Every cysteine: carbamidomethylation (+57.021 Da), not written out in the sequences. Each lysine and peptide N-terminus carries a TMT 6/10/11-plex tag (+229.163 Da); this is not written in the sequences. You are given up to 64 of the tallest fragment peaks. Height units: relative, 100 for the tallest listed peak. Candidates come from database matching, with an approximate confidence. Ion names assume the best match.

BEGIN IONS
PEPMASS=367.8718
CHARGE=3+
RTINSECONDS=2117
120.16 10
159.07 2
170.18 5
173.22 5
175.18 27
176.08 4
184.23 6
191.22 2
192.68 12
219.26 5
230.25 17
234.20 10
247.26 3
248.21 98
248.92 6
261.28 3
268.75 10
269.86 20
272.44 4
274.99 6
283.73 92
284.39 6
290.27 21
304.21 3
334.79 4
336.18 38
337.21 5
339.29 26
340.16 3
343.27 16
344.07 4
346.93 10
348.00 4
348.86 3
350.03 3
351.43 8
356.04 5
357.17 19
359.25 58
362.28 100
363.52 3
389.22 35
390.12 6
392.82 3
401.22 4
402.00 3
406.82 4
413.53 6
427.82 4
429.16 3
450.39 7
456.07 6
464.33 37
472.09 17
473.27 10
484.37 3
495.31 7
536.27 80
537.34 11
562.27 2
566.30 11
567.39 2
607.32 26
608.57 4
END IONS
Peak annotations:
y1: 175.18
y2: 290.27
y3: 389.22
y4: 536.27
y4++: 268.75
y5: 607.32
y5++: 304.21
b2: 495.31
b2++: 248.21
b3: 566.30
b3++: 283.73
b4++: 357.17
b6++: 464.33
a1: 339.29
Imm-F: 120.16
y3 isotope: 390.12
y4 isotope: 537.34
b3 isotope: 567.39
Possible peptides:
- HQAFVDR [very high, 99%]
Modifications: only the fixed ones | Molecular formula: C46[13C]4H77N14[15N]O13 | Bonds covered: 5 of 6 | Protein's organism: Paratrimastix pyriformis | Residues the ladder does not order: H1-Q2

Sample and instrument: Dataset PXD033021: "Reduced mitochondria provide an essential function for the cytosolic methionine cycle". The sample derives from Paratrimastix pyriformis. The protease here was trypsin. Instrument used: Orbitrap Fusion. Fragmentation used: CID. Low-resolution MS/MS; allow 0.5 m/z on fragment masses.